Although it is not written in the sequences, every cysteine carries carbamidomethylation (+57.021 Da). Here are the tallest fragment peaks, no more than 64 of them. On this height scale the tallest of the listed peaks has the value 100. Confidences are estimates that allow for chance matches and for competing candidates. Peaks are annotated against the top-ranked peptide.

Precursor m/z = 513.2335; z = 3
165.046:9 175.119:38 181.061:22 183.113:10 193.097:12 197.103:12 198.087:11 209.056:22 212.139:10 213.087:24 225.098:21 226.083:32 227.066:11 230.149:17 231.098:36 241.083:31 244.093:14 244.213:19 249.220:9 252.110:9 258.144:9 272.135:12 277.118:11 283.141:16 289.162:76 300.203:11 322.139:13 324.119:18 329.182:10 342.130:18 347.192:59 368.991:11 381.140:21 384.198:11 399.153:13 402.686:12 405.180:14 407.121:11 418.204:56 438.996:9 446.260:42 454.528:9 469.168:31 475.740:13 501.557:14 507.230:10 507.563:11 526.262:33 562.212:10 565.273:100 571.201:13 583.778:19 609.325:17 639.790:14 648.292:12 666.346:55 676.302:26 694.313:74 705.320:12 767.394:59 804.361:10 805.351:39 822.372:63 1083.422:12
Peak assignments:
y_1 +R	175.119
y_2 +N	289.162
y_3 +E	418.204
y_4 +F	565.273
y_4 2+	283.141
y_5 +E	694.313
y_6 +Q	822.372
y_7 2+ +K	475.740
y_8 2+ +T	526.262
y_9 2+ +D	583.778
y_10 2+ +E	648.292
y_11 2+ +N	705.320
y_2-NH3	272.135
y_5-H2O	676.302
y_6-H2O	804.361
y_6-NH3	805.351
y_6-H2O 2+	402.686
y_10-NH3 2+	639.790
b_2-H2O	225.098
b_2-NH3	226.083
b_4-H2O	469.168
b_5-NH3	571.201
precursor-H2O 3+	507.230
precursor-NH3 3+	507.563
int TK-H2O	212.139
int TK	230.149
int NE	244.093
int EF	277.118
int QEF	405.180
Ranked matches:
  QNEDTKQEFENR [very high]
Modified residues: none; Elemental formula: C62H96N20O26; Monoisotopic mass: 1536.6805 Da; Mass error: -1.2 ppm; Bonds covered: 11 of 11; From protein: Eukaryotic translation initiation factor 5B (EHI_127340, C4LX06); Residues: 448-459; Measured neutral mass: 1536.679 Da

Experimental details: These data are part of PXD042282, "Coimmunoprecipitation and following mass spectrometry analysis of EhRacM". Organism: Entamoeba histolytica HM-1:IMSS. Experimental condition: strain: HM-1:IMSS; material: trophozoites; genotype: HA-EhRacM overexpression; treatment: DSP crosslinking; medium: BIS medium; extract: anti-HA co-immunoprecipitation eluate. Digested with trypsin. The spectra were recorded on Orbitrap Fusion Lumos.